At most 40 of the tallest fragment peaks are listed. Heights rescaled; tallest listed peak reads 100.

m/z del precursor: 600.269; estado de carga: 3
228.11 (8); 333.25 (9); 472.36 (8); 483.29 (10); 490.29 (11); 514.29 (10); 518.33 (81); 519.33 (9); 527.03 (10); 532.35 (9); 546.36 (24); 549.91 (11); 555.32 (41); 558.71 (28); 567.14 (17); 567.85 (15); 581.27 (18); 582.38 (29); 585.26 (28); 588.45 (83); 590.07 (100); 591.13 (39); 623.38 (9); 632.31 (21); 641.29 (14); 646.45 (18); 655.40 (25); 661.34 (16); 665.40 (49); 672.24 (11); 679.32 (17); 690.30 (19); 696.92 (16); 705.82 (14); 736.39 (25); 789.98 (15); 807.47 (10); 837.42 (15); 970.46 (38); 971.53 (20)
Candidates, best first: {"SDDATLSGSQTAM[Oxidation]PVM[Oxidation]R": "near certain"}
Chemical formula: C70H119N21O30S2
Backbone bonds with an ion: 9 of 16
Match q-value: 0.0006
Observed mass: 1797.785 Da
Stretches of unproven order: S1-A4, L6-S7, P14-R17
Annotation:
333.25,y5^2
483.29,y8^2
490.29,b5
518.33,y4
519.33,y4+i
527.03,y9^2
532.35,b11^2
546.36,y10-H2O^2
555.32,y10^2
567.85,b12^2
585.26,b6-H2O
632.31,b13-H2O^2
641.29,b13^2
655.40,y12^2
665.40,y5
672.24,b7-H2O
690.30,b7
696.92,y13-H2O^2
705.82,y13^2
736.39,y6
789.98,y15-H2O^2
837.42,y7

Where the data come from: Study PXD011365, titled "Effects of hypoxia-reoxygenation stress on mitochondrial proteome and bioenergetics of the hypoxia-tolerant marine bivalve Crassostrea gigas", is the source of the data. The sample material stems from Magallana gigas. Conditions of this sample: material: gill mitochondria. The protein sample was treated with trypsin for digestion. Which fragmentation method? CID. MS2 resolution: low (0.5 m/z tolerance).